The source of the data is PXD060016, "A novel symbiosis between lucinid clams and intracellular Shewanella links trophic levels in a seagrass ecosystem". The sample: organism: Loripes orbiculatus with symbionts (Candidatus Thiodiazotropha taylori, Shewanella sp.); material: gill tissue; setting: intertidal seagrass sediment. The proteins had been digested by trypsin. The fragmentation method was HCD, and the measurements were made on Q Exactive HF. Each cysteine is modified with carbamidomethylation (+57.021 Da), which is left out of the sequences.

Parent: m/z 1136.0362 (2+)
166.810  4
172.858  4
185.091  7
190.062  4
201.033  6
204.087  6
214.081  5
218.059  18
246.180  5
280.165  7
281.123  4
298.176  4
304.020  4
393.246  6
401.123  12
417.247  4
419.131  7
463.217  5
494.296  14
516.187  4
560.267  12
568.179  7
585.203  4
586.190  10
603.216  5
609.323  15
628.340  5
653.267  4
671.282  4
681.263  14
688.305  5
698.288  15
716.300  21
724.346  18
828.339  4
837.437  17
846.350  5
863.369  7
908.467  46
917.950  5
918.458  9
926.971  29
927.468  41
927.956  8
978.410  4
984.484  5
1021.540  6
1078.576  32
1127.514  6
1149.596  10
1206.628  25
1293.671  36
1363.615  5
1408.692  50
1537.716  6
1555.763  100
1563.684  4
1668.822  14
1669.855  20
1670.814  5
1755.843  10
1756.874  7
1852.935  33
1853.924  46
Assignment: GCSNPSIFDSGAGIALDDTFVK
Confidence: 0.99
Formula: C98H151N25O35S | Monoisotopic mass: 2270.0525 Da | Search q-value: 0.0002 | Neutral mass: 2270.058 Da | Stretches of unproven order: G1-C2, S3-N4, V21-K22
Ion assignments: 185.091: int. PS; 190.062: a2; 218.059: b2; 246.180: y2; 280.165: int. PSI-H2O; 298.176: int. PSI; 393.246: y3; 401.123: b4-H2O; 419.131: b4; 463.217: int. SIFD; 494.296: y4; 516.187: b5; 560.267: int. PSIFD; 585.203: b6-H2O; 586.190: b6-NH3; 603.216: b6; 609.323: y5; 688.305: a7; 698.288: b7-H2O; 716.300: b7; 724.346: y6; 837.437: y7; 846.350: b8-NH3; 863.369: b8; 908.467: y8; 917.950: y18-H2O^2; 918.458: y18-NH3^2; 926.971: y18^2; 927.468: y18^2 M+1; 978.410: b9; 1021.540: y9; 1078.576: y10; 1127.514: p-NH3^2; 1149.596: y11; 1206.628: y12; 1293.671: y13; 1363.615: b14; 1408.692: y14; 1555.763: y15; 1668.822: y16; 1852.935: y18; 1853.924: y18 M+1